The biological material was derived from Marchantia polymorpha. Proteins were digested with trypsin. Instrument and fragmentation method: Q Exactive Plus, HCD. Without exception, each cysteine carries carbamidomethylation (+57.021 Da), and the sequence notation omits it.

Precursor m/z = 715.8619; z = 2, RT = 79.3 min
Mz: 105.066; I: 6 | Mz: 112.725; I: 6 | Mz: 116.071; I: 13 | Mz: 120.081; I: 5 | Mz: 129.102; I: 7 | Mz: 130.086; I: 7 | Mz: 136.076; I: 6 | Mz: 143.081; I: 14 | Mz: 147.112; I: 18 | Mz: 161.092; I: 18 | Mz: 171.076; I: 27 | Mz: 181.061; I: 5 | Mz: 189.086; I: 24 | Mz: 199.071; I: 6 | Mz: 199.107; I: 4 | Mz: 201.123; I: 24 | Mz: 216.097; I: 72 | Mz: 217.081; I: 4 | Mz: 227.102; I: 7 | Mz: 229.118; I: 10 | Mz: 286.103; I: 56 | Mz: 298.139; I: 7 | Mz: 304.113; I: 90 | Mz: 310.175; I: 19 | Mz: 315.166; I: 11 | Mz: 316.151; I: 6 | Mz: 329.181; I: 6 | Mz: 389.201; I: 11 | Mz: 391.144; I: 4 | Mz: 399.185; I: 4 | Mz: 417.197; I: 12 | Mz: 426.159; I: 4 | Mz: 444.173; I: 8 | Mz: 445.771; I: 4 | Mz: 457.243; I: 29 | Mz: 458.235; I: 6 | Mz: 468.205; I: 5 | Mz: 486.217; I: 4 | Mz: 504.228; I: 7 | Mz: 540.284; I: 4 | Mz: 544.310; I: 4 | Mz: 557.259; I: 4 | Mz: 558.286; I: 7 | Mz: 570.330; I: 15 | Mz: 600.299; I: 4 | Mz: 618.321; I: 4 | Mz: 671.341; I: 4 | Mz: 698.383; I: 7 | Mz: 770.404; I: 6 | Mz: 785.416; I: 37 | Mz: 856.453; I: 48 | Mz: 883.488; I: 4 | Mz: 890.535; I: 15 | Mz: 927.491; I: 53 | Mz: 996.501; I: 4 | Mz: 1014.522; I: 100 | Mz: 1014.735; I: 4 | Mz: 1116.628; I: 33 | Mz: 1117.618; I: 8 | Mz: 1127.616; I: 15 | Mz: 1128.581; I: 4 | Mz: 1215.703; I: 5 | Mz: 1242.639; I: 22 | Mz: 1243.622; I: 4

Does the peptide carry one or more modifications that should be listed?
No, there is none to report.

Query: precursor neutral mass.
With 1.00728 as the proton mass, (m/z − 1.00728) × 2 = 1429.709 Da.

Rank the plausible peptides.
STDLSAASQLFYK
Estimated confidence: 0.99

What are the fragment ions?
F immonium (120.081), y1-H2O (129.102), y1-NH3 (130.086), Y immonium (136.076), int AA (143.081), y1 (147.112), a2 (161.092), b2-H2O (171.076), b2 (189.086), int TD-H2O (199.071), int LS (201.123), int TD (217.081), int DL (229.118), b3-H2O (286.103), int DLS-H2O (298.139), b3 (304.113), y2 (310.175), int DLS (316.151), int SQL (329.181), a4 (389.201), b4-H2O (399.185), b4 (417.197), y3 (457.243), b5-H2O (486.217), b5 (504.228), b6-H2O (557.259), y4 (570.330), y5 (698.383), y6 (785.416), y7 (856.453), y8 (927.491), y9 (1014.522), y10 (1127.616), y11 (1242.639)
Apparently also in the isolation window: SQVPEPYLAVISK, 2+, precursor 715.90. Ions: b2 (216.097), b3 (315.166), y8 (890.535), y10 (1116.628), y11 (1215.703)